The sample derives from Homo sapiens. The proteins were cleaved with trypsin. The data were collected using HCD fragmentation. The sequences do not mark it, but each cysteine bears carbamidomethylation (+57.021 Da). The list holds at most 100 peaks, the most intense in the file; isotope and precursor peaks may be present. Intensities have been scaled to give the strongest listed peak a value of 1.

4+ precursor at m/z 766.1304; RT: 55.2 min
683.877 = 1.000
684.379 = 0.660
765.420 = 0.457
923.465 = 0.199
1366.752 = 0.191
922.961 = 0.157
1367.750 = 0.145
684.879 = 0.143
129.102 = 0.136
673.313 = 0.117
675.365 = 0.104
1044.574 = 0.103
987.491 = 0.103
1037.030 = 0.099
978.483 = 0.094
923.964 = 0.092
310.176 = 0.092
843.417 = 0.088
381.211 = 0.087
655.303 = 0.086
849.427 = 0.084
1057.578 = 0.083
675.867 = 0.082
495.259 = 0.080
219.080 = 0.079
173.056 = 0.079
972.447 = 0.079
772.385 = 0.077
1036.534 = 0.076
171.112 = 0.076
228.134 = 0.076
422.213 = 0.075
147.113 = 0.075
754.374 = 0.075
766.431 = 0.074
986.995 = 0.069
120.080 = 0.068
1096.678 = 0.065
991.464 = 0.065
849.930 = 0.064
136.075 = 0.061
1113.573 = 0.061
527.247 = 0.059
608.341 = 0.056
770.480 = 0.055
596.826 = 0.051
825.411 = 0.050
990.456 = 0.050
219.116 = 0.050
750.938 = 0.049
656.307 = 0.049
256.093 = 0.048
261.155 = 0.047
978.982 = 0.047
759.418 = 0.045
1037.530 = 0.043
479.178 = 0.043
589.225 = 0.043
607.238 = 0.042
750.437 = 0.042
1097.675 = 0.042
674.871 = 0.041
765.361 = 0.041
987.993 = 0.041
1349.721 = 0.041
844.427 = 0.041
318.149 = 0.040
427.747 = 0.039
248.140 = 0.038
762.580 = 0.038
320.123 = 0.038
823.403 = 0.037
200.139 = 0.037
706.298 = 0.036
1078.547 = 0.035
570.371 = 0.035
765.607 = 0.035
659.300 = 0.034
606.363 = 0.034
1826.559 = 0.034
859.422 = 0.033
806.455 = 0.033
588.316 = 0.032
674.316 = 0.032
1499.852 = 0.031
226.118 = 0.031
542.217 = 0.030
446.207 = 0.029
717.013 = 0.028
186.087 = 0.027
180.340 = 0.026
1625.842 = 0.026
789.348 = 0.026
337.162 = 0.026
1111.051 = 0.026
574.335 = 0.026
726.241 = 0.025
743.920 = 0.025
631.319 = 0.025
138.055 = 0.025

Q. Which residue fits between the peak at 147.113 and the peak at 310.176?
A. With a residue mass of 163.063, tyrosine (Y) matches the gap of 163.063.

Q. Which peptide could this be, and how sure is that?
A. IGTDGTQVAM(+15.99)VQFTDDPRTEFKLNAYK (confidence 0.99)

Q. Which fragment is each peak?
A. Imm-F = 120.080, y1-H2O = 129.102, Imm-Y = 136.075, y1 = 147.113, b2 = 171.112, int. DG = 173.056, int. NA = 186.087, int. QV-CO = 200.139, int. AM(+15.99) = 219.080, int. QV = 228.134, y2 = 310.176, int. VAM(+15.99) = 318.149, y3 = 381.211, int. QVAM(+15.99) = 446.207, int. FTDD = 479.178, y4 = 495.259, b6-H2O = 527.247, y5 = 608.341, int. PRTEF = 631.319, b7-H2O = 655.303, b7-H2O iso1 = 656.307, b7 = 673.313, b7 iso1 = 674.316, y11-H2O²⁺ = 674.871, y11-NH3²⁺ = 675.365, y11-NH3²⁺ iso1 = 675.867, y11²⁺ = 683.877, y11²⁺ iso1 = 684.379, y11²⁺ iso2 = 684.879, b8-H2O = 754.374, int. PRTEFK = 759.418, b8 = 772.385, b9-H2O = 825.411, b9 = 843.417, b9 iso1 = 844.427, y14²⁺ = 849.427, y14²⁺ iso1 = 849.930, y15²⁺ = 922.961, y15²⁺ iso1 = 923.465, y15²⁺ iso2 = 923.964, b10-H2O = 972.447, y16-NH3²⁺ = 978.483, y16-NH3²⁺ iso1 = 978.982, y16²⁺ = 986.995, y16²⁺ iso1 = 987.491, y16²⁺ iso2 = 987.993, b10 = 990.456, y17²⁺ = 1036.534, y17²⁺ iso1 = 1037.030, y17²⁺ iso2 = 1037.530, y9 = 1113.573, y11-NH3 = 1349.721, y11 = 1366.752, y11 iso1 = 1367.750

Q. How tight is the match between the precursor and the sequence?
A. The deviation from the calculated m/z of 766.1288 is +2.0 ppm.

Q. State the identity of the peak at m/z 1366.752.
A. The identity of the m/z 1366.752 peak is y11: the last 11 residues (PRTEFKLNAYK), charge 1+.

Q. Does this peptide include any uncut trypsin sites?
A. After R18 and K22; 2 in total.